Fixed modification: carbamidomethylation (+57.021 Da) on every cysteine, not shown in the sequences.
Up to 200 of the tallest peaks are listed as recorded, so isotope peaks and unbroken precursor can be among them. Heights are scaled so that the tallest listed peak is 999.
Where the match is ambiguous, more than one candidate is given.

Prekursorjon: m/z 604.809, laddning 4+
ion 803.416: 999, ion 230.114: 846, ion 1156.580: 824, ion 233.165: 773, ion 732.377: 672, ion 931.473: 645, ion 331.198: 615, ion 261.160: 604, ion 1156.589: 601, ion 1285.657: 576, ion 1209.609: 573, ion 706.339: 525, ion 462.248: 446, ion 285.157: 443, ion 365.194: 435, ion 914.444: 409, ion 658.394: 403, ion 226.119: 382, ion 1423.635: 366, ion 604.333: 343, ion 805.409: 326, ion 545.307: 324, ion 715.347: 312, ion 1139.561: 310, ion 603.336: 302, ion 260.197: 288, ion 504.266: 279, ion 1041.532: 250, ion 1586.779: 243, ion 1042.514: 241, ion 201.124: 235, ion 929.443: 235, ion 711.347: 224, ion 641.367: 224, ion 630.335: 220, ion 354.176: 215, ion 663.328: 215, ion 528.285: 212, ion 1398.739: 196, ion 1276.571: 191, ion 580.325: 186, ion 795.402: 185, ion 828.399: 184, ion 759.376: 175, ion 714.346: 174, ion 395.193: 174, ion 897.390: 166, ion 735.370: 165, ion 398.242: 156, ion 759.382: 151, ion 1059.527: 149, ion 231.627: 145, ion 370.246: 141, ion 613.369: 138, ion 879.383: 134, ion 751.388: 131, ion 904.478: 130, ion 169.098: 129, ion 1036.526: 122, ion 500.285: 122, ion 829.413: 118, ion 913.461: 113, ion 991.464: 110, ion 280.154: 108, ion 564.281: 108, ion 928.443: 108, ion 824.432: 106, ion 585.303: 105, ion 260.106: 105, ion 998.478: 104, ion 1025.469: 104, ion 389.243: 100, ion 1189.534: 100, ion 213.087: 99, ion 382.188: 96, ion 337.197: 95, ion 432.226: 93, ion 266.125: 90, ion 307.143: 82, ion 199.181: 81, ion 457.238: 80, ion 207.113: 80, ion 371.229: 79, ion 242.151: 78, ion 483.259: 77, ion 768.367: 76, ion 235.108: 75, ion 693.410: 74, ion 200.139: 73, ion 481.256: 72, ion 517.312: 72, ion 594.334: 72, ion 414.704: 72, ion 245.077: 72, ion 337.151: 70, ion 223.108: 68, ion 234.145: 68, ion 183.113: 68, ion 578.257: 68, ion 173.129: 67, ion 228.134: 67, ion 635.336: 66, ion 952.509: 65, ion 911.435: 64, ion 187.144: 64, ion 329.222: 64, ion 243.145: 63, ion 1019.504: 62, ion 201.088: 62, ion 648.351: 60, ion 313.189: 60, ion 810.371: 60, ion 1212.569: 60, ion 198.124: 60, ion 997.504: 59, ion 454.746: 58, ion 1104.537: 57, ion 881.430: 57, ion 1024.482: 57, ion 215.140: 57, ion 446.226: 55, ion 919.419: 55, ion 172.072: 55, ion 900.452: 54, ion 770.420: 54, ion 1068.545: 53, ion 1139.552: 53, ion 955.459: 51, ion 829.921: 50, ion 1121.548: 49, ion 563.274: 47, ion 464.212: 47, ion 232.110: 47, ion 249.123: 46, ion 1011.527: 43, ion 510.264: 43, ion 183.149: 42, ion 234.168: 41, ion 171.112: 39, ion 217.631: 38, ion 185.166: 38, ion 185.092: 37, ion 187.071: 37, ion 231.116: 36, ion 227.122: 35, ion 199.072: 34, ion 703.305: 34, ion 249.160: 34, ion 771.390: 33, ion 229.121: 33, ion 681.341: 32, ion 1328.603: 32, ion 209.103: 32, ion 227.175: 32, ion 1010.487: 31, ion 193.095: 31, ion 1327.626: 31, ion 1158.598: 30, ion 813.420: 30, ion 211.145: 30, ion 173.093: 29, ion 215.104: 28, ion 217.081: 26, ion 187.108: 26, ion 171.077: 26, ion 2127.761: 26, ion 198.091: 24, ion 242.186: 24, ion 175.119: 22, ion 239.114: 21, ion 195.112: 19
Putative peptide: AHGVPPAECVLPFHVVPYDPSK 0.99
Formula: C112H166N28O30S; Intensity explained: 18%; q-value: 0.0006; Protein match: Chondroitin sulfate proteoglycan 4 isoform X1 (cspg4, A0AC58IX25); Taxon: Danio rerio; Residues the ladder does not order: A1-H2, P12-F13, P17-Y18, S21-K22
Fragment assignments:
209.103	b2
215.104	y4-NH3^2+
231.627	b5^2+
234.145	y2
266.125	b3
280.154	b6^2+
313.189	y3-H2O
331.198	y3
337.197	a4
365.194	b4
446.226	y4
462.248	b5
630.335	b7
706.339	y6
759.376	b8
805.409	y7
829.413	y14^2+
829.921	y14^2+ isotope
904.478	y8
919.419	b9
1041.532	y9
1285.657	y11
1398.739	y12

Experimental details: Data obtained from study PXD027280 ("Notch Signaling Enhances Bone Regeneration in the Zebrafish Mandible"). The sample derives from Danio rerio. Conditions of this sample: material: regenerating mandible tissue. enzyme=trypsin. Mass spectrometer used: Q Exactive HF. Fragment peaks have been charge-reduced to 1+ wherever their charge could be determined.